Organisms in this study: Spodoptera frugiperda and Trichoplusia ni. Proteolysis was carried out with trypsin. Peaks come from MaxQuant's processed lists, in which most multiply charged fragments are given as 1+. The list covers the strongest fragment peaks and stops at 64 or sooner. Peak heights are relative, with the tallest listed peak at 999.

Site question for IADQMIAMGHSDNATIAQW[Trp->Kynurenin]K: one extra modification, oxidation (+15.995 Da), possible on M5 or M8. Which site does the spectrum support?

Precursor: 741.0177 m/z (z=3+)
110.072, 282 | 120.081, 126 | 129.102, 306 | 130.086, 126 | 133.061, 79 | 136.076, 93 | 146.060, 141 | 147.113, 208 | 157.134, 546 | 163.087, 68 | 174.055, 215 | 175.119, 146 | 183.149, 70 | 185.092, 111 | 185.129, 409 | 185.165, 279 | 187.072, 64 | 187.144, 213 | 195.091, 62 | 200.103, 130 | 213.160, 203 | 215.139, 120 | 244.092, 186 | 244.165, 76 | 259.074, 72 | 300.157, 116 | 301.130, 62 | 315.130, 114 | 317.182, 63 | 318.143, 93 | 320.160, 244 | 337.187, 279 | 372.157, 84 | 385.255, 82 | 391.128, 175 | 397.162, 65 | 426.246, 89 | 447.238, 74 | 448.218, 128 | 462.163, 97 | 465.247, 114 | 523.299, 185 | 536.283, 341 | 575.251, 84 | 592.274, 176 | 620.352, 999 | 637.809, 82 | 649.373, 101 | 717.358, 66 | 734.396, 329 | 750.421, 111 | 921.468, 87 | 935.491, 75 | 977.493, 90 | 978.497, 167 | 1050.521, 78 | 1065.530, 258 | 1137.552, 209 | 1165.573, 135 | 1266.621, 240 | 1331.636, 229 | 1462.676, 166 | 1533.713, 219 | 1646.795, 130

It sits on M5: IADQM[Oxidation]IAMGHSDNATIAQW[Trp->Kynurenin]K. Ion evidence (y13 at 1462.676, y14 at 1533.713 and y15 at 1646.795) fits M5, not M8.

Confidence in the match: 0.90
Marked peaks: a2 157.134, b2 185.129, y4 536.283, y1-H2O 129.102, immonium H 110.072, y2 337.187, y2-NH3 320.160, y12 1331.636, y14 1533.713, y10 1137.552, y1 147.113, DQM[Oxidation] internal 391.128, y13 1462.676, y15 1646.795, y3-NH3 448.218, y1-NH3 130.086, b3 300.157, y3 465.247, ADQ internal 315.130, y6 750.421, y5 649.373, ADQM[Oxidation] internal 462.163, b5 575.251, y11++ 637.809, y9 1050.521, y8 935.491, y3-H2O 447.238